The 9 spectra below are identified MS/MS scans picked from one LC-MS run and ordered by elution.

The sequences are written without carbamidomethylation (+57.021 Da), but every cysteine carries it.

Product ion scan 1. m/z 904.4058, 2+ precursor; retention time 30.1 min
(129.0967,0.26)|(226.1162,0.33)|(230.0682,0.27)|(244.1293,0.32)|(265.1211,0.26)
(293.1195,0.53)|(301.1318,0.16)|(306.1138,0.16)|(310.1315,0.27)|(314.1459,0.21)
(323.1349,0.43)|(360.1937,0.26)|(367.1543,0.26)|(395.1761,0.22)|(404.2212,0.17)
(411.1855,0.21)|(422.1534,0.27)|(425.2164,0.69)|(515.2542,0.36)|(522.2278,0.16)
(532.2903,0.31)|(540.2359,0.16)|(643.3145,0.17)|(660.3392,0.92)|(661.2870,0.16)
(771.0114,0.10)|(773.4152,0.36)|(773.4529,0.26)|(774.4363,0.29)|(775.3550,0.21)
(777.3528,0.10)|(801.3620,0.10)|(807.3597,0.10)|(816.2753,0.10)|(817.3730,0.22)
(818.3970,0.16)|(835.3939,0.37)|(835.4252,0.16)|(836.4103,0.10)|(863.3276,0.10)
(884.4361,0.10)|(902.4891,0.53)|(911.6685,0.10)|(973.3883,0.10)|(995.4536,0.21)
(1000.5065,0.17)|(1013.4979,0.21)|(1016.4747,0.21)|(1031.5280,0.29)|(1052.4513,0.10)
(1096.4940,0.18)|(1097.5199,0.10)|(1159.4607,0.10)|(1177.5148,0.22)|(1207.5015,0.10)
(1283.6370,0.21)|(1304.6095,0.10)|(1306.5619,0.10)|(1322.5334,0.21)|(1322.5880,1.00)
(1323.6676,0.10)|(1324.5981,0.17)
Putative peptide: GANDKPETCPPTDYSR
Certainty: strong
Cleavages seen: 5 of 15; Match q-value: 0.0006
Matched peaks:
425.2164	y3
540.2359	y4
835.3939	y7
1096.4940	y9
1322.5880	y11
973.3883	b9
522.2278	y4-H2O
817.3730	y7-H2O
1207.5015	y10-H2O
1052.4513	b10-H2O
411.1855	int(PPTD)
661.2870	int(PPTDYS)

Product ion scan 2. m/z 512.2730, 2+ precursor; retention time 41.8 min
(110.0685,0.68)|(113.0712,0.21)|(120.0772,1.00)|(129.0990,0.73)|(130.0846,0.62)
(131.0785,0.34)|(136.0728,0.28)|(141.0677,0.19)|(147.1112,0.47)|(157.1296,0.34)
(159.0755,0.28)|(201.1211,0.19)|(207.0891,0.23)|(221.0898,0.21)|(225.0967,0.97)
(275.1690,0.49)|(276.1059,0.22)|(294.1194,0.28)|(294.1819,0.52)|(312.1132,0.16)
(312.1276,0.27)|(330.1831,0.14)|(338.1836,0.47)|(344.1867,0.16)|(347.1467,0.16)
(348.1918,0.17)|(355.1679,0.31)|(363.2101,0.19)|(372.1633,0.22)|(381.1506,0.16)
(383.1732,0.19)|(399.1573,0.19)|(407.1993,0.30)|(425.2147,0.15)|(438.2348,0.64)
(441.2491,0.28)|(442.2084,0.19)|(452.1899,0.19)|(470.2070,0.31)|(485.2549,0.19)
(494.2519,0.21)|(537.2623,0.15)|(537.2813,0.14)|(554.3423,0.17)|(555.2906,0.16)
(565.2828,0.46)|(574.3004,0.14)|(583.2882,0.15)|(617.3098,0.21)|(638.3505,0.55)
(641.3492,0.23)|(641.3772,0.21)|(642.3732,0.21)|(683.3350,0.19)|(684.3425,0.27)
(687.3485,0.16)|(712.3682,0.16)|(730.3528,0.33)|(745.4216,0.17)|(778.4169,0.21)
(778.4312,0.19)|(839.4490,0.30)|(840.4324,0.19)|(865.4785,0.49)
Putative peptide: ASSHSLFFK
Certainty: very strong
Cleavages seen: 7 of 8; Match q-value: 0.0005
Matched peaks:
147.1112	y1
294.1819	y2
441.2491	y3
554.3423	y4
641.3772	y5
778.4312	y6
865.4785	y7
159.0755	b2
383.1732	b4
470.2070	b5
583.2882	b6
730.3528	b7
130.0846	y1-NH3
141.0677	b2-H2O
452.1899	b5-H2O
565.2828	b6-H2O
442.2084	a5
555.2906	a6
330.1831	int(SLF-H2O)
338.1836	int(HSL)
348.1918	int(SLF)
425.2147	int(SHSL)
485.2549	int(HSLF)
110.0685	imm H

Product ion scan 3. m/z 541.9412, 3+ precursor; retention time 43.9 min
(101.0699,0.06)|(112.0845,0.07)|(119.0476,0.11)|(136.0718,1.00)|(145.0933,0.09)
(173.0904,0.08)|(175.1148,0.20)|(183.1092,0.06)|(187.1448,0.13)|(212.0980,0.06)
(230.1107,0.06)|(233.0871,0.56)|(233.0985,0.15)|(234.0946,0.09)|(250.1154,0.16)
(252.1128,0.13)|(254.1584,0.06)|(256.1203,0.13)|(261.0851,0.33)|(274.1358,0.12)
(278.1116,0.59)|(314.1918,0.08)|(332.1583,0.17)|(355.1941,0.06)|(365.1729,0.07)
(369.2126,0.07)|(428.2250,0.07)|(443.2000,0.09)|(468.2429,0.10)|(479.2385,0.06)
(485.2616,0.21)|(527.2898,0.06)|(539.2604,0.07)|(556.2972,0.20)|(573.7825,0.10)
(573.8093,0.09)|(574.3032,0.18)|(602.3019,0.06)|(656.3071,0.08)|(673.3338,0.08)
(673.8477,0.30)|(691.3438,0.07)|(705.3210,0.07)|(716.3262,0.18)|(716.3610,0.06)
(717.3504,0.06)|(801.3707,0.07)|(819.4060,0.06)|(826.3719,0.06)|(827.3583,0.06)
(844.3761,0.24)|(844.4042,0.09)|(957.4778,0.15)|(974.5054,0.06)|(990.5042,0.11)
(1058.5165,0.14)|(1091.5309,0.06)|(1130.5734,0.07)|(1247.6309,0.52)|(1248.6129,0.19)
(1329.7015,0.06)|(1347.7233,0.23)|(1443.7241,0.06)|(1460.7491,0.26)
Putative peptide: YNVTATLQCAGNRR
Certainty: strong
Cleavages seen: 5 of 13; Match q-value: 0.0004
Matched peaks:
974.5054	y8
573.7825	y10²⁺
1247.6309	y11
673.8477	y12²⁺
1460.7491	y13
278.1116	b2
314.1918	y2-NH3
485.2616	y4-NH3
556.2972	y5-NH3
716.3262	y6-NH3
844.3761	y7-NH3
957.4778	y8-NH3
479.2385	y8-NH3²⁺
1058.5165	y9-NH3
1443.7241	y13-NH3
261.0851	b2-NH3
250.1154	a2
101.0699	imm Q

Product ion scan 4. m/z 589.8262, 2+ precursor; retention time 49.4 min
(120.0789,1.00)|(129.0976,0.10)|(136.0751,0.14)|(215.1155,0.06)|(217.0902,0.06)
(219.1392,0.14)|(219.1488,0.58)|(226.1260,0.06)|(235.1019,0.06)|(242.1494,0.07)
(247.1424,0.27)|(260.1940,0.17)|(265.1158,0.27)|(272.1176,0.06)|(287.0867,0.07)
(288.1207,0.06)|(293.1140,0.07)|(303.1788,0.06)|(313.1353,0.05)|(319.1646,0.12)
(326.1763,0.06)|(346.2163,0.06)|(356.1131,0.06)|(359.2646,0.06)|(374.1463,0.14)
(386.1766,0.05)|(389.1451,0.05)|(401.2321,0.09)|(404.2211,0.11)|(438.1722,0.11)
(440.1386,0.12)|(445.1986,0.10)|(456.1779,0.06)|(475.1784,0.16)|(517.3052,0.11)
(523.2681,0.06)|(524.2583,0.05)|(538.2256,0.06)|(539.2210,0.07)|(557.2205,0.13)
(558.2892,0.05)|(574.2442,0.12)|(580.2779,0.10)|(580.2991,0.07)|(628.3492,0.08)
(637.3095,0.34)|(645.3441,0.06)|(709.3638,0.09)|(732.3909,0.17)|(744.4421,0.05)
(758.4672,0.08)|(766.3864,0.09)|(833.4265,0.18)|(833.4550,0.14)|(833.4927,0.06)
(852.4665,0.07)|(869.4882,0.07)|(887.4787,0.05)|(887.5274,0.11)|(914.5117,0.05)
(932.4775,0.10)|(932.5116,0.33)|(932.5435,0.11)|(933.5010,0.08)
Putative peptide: FVVTSNGDVLK
Certainty: very strong
Cleavages seen: 6 of 10; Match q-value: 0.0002
Matched peaks:
260.1940	y2
359.2646	y3
645.3441	y6
732.3909	y7
833.4265	y8
932.5116	y9
247.1424	b2
346.2163	b3
914.5117	y9-H2O
219.1488	a2
120.0789	imm F

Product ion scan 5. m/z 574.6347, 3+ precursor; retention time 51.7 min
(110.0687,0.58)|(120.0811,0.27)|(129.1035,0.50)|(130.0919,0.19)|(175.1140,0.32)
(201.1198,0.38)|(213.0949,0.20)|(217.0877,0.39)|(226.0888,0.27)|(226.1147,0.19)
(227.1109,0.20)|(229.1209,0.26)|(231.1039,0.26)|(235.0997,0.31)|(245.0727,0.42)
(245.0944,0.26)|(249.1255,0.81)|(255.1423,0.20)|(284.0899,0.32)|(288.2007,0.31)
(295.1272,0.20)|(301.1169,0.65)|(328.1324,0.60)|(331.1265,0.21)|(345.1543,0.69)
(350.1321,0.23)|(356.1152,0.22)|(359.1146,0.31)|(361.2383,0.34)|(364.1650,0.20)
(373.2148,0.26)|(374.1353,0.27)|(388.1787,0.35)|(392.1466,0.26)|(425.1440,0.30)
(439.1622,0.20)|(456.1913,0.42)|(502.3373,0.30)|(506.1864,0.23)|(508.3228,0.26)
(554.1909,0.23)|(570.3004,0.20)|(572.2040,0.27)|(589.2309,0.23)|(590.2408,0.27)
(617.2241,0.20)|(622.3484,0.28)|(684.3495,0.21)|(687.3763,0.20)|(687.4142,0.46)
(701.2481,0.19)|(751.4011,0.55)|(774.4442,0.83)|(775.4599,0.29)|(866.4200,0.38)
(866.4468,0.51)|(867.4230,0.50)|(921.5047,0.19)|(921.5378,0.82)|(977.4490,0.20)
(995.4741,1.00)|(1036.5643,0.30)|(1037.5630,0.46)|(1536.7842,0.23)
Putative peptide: GQDLSGKDFSGQTLIR
Certainty: strong
Cleavages seen: 7 of 15; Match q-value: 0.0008
Matched peaks:
288.2007	y2
502.3373	y4
687.4142	y6
774.4442	y7
921.5047	y8
1536.7842	y14
301.1169	b3
284.0899	b3-NH3
120.0811	imm F

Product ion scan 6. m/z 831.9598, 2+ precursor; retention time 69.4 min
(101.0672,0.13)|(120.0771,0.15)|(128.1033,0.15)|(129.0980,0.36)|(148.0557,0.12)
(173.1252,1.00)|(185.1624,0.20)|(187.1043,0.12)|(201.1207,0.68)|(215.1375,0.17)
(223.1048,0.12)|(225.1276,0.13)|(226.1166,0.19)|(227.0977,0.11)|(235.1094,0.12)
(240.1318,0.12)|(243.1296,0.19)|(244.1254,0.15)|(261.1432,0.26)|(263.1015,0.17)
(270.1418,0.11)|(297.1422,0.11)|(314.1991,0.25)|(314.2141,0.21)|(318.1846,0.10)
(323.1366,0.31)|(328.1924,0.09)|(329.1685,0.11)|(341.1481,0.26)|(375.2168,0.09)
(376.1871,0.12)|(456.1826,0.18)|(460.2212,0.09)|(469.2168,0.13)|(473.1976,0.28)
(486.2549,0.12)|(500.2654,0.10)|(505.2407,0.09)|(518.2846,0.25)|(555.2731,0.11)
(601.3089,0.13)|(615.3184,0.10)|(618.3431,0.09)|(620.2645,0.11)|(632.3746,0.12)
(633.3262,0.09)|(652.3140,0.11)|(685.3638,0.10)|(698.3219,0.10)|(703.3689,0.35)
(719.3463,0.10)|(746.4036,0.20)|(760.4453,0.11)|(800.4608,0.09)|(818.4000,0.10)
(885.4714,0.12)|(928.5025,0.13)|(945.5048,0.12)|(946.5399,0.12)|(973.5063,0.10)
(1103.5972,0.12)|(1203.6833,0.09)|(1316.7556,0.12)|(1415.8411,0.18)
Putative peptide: TVLVDNKDFLKELE
Certainty: strong
Cleavages seen: 4 of 13; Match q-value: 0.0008
Matched peaks:
261.1432	y2
518.2846	y4
201.1207	b2
885.4714	b8
243.1296	y2-H2O
500.2654	y4-H2O
173.1252	a2
376.1871	int(DFL)
473.1976	int(DNKD)
505.2407	int(NKDF)

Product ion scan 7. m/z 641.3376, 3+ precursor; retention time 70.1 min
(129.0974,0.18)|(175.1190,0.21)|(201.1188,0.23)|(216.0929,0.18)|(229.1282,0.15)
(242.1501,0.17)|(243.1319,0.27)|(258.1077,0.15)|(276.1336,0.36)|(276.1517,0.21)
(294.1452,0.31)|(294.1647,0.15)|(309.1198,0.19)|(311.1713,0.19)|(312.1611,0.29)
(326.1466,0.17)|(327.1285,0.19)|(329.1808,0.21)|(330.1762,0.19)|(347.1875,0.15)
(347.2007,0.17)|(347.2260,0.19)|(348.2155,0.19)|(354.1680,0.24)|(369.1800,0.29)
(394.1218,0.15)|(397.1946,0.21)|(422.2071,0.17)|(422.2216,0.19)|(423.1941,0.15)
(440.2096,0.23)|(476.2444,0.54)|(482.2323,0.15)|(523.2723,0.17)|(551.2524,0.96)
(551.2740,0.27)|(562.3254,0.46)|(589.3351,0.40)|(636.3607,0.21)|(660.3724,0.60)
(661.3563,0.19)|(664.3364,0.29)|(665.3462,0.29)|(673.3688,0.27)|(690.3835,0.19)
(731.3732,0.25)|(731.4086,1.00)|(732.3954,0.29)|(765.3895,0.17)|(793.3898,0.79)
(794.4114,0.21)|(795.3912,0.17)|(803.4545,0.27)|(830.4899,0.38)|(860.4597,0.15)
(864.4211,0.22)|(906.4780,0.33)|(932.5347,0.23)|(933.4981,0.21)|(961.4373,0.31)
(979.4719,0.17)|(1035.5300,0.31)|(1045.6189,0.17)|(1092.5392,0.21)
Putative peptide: EVTGAKYDDLVAAIETAR
Certainty: strong
Cleavages seen: 8 of 17; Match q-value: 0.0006
Matched peaks:
175.1190	y1
347.2007	y3
476.2444	y4
589.3351	y5
660.3724	y6
731.4086	y7
830.4899	y8
864.4211	b8
1092.5392	b10
229.1282	y2-NH3
330.1762	y3-NH3
312.1611	b3-H2O
369.1800	b4-H2O
440.2096	b5-H2O
731.3732	b7-H2O
961.4373	b9-H2O
242.1501	int(VAA)

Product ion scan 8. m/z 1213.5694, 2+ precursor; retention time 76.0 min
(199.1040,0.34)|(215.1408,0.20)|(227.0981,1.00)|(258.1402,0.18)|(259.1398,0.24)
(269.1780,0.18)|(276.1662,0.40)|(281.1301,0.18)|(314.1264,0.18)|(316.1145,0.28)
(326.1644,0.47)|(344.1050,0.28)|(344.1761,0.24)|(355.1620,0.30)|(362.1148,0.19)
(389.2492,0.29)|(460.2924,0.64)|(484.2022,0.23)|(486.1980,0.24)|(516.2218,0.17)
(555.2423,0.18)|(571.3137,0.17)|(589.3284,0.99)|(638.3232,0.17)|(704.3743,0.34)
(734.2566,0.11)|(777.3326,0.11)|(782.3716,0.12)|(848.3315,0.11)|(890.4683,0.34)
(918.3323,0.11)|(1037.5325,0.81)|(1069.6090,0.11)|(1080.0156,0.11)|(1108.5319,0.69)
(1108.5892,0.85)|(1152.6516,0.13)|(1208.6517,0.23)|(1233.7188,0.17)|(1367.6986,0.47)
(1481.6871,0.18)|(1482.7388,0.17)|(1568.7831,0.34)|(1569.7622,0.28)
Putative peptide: GDLSPEVCSNCVAFSVDEALTR
Certainty: strong
Cleavages seen: 7 of 21; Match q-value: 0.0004
Matched peaks:
276.1662	y2
389.2492	y3
460.2924	y4
589.3284	y5
890.4683	y8
1037.5325	y9
1481.6871	y13
259.1398	y2-NH3
571.3137	y5-H2O
355.1620	b4-H2O
258.1402	a3
316.1145	int(DEA)
362.1148	int(CSN)
486.1980	int(PEVC)

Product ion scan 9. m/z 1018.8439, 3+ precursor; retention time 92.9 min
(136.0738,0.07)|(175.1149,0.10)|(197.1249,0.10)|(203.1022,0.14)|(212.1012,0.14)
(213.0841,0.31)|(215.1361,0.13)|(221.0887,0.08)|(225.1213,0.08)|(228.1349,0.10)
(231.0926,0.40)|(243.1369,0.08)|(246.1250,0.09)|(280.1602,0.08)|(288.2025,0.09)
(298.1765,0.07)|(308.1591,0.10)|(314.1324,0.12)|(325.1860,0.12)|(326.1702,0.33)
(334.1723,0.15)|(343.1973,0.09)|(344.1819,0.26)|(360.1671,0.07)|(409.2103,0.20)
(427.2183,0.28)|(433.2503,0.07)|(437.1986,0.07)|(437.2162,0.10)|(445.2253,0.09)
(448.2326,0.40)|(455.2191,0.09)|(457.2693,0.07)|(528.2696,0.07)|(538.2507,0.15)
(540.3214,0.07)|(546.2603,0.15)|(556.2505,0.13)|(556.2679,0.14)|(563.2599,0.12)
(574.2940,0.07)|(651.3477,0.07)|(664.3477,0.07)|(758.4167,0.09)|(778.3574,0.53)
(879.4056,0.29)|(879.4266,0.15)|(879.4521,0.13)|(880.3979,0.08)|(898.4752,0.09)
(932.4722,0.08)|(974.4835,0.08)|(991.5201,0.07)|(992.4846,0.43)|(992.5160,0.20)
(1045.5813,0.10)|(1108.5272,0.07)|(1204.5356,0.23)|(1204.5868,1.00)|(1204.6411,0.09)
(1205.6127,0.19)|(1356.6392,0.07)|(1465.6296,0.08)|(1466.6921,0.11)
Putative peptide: TELTELQTLYGLVQCTPDLTSQDCLR
Certainty: strong
Cleavages seen: 9 of 25; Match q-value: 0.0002
Matched peaks:
288.2025	y2
448.2326	y3
563.2599	y4
778.3574	y6
879.4056	y7
992.4846	y8
1465.6296	y12
344.1819	b3
445.2253	b4
974.4835	y8-H2O
213.0841	b2-H2O
326.1702	b3-H2O
427.2183	b4-H2O
556.2679	b5-H2O
203.1022	a2
314.1324	int(TPD)
325.1860	int(LQT-H2O)
343.1973	int(LQT)
136.0738	imm Y

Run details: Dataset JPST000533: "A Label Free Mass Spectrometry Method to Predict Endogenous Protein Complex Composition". Sample origin: Arabidopsis thaliana. Peptides were generated by digestion with trypsin.